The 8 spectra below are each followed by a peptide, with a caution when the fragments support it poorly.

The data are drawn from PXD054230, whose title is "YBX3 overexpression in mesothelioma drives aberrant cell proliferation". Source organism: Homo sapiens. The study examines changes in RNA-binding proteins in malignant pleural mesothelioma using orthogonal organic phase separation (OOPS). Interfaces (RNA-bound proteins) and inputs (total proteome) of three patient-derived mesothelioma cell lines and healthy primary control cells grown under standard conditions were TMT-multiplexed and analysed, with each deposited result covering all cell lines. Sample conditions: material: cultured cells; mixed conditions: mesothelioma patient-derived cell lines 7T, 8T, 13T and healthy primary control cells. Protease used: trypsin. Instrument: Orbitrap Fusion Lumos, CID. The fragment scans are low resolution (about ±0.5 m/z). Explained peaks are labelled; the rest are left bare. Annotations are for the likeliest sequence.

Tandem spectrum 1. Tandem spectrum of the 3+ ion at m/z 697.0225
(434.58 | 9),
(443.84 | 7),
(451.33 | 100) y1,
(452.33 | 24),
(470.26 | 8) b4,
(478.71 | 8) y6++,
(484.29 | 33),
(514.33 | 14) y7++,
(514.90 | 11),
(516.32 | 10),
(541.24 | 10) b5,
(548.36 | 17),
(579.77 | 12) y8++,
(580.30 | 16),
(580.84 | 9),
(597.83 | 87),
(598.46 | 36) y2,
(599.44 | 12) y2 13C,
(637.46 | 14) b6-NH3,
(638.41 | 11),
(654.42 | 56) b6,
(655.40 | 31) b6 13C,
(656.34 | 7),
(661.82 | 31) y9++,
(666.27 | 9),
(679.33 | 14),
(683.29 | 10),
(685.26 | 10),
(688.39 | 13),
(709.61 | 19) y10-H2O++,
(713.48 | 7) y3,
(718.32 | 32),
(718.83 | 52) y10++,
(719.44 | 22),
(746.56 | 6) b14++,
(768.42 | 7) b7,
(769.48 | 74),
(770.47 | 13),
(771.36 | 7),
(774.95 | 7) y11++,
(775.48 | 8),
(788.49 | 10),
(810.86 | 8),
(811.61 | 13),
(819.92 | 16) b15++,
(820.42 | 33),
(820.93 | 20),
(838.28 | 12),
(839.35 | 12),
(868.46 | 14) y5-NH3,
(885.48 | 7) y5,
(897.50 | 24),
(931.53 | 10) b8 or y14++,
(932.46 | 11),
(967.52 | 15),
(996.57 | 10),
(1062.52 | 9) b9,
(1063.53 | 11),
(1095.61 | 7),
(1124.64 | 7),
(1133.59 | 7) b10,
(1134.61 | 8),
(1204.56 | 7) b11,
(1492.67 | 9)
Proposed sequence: LNLEAINYMAADGDFK[TMTpro] 99%
Precursor mass error: -3.1 ppm
Bonds covered: 11 of 15
Organism: Homo sapiens

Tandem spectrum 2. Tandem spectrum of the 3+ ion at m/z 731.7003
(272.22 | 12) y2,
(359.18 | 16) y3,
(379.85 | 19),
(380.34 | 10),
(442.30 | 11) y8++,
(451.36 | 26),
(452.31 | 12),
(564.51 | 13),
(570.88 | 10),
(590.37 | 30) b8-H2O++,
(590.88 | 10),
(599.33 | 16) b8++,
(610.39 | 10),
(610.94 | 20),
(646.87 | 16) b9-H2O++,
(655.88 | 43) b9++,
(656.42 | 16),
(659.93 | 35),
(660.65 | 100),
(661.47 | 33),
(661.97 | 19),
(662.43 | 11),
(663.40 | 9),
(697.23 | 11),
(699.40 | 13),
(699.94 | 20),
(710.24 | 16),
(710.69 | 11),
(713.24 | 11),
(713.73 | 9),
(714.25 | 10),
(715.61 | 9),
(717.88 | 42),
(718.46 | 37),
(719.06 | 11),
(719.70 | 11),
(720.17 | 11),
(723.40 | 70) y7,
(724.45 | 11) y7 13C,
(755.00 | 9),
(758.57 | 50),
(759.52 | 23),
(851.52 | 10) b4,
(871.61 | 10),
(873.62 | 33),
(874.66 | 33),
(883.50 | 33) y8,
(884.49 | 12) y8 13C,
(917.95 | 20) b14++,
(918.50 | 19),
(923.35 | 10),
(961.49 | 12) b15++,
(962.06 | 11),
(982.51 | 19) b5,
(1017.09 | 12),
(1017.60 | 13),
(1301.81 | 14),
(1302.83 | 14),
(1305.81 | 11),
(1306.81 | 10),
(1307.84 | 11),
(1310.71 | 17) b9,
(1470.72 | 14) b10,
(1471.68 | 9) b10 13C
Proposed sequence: [TMTpro]-IC[Carbamidomethyl]SWMGTGLC[Carbamidomethyl]PGPLSPR 90%
Precursor mass error: -3.4 ppm
Bonds covered: 7 of 16
Organism: Homo sapiens

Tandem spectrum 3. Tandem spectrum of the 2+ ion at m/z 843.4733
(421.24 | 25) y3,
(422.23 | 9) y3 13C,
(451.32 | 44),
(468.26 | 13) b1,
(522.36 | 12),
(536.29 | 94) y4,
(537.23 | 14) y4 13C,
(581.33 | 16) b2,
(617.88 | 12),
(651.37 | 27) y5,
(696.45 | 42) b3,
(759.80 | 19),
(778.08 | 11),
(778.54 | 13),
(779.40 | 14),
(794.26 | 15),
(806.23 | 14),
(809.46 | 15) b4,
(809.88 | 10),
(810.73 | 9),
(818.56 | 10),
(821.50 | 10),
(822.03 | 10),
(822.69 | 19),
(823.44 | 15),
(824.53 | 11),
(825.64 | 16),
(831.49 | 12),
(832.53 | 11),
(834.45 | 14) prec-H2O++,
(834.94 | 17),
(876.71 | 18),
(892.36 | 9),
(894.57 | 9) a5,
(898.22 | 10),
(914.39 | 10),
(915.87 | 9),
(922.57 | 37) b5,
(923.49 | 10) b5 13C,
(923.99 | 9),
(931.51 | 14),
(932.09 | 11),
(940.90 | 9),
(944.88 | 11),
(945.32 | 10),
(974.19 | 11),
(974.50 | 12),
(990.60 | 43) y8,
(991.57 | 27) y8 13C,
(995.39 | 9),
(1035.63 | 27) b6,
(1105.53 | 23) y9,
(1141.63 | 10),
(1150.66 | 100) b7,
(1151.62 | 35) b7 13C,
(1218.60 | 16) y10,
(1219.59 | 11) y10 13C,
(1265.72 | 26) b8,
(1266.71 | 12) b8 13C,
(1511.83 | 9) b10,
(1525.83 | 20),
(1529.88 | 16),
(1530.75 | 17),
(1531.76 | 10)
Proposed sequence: [TMTpro]-YLDLILN[Deamidated]DFVR 99%
Precursor mass error: -2.4 ppm
Bonds covered: 9 of 10
Organism: Homo sapiens

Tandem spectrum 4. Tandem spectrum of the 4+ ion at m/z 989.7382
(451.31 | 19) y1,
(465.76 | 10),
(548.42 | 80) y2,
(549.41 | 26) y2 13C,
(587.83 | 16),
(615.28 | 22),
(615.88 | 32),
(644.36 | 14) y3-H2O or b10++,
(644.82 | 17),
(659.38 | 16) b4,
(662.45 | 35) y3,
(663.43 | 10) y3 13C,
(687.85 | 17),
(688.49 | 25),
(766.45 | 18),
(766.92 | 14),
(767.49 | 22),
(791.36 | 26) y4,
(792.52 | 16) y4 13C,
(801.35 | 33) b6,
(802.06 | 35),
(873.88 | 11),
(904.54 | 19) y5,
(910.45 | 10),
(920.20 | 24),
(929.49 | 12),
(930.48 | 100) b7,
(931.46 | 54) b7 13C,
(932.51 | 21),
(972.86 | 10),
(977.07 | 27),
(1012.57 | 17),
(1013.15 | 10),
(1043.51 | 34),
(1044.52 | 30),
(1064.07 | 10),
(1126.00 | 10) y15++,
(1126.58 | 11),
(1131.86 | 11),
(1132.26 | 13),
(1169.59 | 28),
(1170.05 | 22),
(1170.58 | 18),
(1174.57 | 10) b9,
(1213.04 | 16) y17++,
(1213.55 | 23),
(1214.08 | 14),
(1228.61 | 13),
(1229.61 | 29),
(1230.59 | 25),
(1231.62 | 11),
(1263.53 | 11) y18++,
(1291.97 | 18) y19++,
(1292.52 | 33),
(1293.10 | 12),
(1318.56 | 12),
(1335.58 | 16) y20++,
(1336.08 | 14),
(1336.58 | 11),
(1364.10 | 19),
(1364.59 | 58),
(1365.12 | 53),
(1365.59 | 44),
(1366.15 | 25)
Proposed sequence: [TMTpro]-SAPVAAEPFLSGTSSNYVEEMYC[Carbamidomethyl]AWLENPK[TMTpro] 90%
Precursor mass error: -1.7 ppm
Bonds covered: 14 of 29
Organism: Homo sapiens

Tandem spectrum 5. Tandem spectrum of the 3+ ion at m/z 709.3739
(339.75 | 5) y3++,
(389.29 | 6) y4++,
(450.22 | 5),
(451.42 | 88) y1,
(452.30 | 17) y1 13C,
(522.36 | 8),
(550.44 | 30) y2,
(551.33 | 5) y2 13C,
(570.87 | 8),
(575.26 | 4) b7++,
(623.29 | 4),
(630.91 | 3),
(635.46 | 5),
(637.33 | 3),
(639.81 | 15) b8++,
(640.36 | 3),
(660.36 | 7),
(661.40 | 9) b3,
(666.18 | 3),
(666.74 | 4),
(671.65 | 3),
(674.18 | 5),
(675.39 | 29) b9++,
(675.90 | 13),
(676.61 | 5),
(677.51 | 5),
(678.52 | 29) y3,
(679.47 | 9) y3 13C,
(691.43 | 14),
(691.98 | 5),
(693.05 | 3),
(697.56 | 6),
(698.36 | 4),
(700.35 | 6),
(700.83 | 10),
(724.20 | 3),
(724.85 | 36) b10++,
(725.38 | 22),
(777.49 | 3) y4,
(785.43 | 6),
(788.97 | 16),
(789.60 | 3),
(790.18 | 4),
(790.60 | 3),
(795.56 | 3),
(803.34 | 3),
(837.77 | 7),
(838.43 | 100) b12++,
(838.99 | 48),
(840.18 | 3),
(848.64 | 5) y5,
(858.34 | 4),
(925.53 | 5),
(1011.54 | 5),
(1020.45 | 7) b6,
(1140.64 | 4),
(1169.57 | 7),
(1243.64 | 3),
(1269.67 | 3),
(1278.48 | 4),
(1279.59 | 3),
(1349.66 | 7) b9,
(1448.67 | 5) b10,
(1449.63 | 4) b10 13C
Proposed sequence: [TMTpro]-DIQEN[Deamidated]DEEAVQVK[TMTpro] 90%
Precursor mass error: -1.7 ppm
Bonds covered: 8 of 12
Organism: Homo sapiens

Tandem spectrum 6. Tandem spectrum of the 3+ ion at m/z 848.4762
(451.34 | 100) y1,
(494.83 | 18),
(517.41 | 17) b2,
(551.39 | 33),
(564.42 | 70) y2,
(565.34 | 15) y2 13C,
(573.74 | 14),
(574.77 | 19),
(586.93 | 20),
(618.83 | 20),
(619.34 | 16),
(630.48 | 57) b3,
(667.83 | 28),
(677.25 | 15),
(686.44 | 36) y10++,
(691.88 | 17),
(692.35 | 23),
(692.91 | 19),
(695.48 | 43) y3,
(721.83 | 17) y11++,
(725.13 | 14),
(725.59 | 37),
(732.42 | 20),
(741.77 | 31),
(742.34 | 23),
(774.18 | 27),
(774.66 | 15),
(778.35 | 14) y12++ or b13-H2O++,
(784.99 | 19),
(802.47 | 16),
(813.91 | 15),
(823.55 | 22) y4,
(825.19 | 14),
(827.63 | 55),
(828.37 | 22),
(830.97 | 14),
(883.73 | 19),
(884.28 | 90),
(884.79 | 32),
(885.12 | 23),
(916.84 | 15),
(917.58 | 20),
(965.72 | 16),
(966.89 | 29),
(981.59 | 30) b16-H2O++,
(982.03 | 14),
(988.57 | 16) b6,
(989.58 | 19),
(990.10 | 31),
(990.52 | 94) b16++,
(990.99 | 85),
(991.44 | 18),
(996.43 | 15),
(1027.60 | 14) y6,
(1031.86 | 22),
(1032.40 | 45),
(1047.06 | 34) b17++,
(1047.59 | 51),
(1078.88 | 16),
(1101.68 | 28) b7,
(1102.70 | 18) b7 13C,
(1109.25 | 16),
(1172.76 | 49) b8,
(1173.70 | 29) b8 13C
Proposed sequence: [TMTpro]-VILPNFLAN[Deamidated]GGDGFQMIK[TMTpro] 90%
Precursor mass error: -1.8 ppm
Bonds covered: 10 of 17
Organism: Homo sapiens

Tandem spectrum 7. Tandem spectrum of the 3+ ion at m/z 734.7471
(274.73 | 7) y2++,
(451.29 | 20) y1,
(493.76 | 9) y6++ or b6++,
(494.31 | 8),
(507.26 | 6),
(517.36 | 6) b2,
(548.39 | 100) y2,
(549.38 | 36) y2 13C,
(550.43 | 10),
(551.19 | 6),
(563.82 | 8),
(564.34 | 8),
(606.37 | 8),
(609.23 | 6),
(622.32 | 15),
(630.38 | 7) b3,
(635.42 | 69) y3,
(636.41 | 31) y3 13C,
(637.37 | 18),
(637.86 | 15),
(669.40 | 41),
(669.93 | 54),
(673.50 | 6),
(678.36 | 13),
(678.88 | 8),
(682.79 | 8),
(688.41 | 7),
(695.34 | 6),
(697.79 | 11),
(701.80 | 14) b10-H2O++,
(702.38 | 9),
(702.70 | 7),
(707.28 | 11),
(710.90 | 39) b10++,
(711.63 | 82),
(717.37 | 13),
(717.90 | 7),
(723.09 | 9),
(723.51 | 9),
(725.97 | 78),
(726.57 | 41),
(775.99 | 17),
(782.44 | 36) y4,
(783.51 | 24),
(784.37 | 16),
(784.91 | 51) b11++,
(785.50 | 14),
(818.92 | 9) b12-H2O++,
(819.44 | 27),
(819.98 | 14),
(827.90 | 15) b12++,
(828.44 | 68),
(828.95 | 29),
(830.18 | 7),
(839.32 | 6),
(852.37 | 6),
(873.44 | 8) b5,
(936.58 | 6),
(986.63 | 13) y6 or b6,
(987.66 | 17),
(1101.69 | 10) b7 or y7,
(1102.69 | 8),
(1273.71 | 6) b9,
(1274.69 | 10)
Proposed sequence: [TMTpro]-LVIDQIDN[Deamidated]GFFSPK[TMTpro] 35% or [TMTpro]-LVIDQ[Deamidated]IDNGFFSPK[TMTpro] 10%

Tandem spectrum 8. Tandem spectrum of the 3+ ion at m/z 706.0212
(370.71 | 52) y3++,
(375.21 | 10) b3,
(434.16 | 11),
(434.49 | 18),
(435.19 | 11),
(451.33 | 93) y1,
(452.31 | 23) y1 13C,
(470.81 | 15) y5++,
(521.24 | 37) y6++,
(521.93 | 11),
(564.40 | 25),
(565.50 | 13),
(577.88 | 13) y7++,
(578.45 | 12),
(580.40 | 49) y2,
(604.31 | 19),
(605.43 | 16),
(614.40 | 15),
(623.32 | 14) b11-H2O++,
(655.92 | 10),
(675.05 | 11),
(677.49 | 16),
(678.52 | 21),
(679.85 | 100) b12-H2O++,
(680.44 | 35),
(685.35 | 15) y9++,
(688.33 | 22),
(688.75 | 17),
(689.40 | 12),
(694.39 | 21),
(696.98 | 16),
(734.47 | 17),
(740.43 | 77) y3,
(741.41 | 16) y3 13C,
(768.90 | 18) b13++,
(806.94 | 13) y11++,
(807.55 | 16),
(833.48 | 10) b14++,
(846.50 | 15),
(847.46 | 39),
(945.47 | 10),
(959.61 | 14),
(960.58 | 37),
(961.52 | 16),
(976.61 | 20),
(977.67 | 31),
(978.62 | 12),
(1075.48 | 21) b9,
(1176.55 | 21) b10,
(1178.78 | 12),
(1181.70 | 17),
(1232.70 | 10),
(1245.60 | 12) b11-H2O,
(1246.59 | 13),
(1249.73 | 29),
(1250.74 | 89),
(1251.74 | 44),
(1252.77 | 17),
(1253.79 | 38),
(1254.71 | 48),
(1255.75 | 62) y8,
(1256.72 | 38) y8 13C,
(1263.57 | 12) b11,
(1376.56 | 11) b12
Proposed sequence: NLFEDQNTLTSIC[Carbamidomethyl]EK[TMTpro] 99%
Precursor mass error: -2.9 ppm
Bonds covered: 11 of 14
Organism: Homo sapiens